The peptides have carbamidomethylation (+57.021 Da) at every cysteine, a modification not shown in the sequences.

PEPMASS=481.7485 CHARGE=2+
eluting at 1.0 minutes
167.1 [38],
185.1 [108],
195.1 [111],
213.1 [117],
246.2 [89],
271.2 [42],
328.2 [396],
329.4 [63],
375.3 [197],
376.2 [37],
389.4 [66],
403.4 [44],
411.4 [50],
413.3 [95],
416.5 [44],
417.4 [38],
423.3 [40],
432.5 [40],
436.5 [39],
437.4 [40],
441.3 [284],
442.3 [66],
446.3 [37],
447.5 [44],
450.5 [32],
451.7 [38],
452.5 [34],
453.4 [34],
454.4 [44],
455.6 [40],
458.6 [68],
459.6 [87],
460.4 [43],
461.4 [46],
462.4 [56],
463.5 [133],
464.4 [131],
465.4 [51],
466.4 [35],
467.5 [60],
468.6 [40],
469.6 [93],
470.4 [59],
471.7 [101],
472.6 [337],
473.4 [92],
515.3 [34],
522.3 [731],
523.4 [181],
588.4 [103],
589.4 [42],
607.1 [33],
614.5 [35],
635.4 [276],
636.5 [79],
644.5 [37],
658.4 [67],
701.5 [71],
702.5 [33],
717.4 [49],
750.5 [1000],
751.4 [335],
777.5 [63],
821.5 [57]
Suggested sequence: [Acetyl]-VADLFEAR
Estimated confidence: good
Modifications: acetylation on the N-terminus
Share of listed intensity explained: 68%
Measured neutral mass: 961.482 Da
Order not fixed by the main ion series: A7-R8
Ion assignments: 750.5 = y6, 522.3 = y4, 328.2 = b3, 472.6 = parent-H2O^2, 751.4 = y6 13C, 441.3 = b4, 635.4 = y5, 375.3 = y3, 523.4 = y4 13C, 213.1 = b2, 195.1 = b2-H2O, 185.1 = a2, 588.4 = b5, 413.3 = a4, 246.2 = y2, 636.5 = y5 13C, 442.3 = b4 13C, 821.5 = y7, 717.4 = b6, 589.4 = b5 13C, 423.3 = b4-H2O, 376.2 = y3 13C

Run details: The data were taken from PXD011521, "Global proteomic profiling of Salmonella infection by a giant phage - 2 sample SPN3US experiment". Proteins were digested with trypsin. Instrument of acquisition: LTQ Orbitrap Velos. Fragment m/z values are accurate only to about 0.5.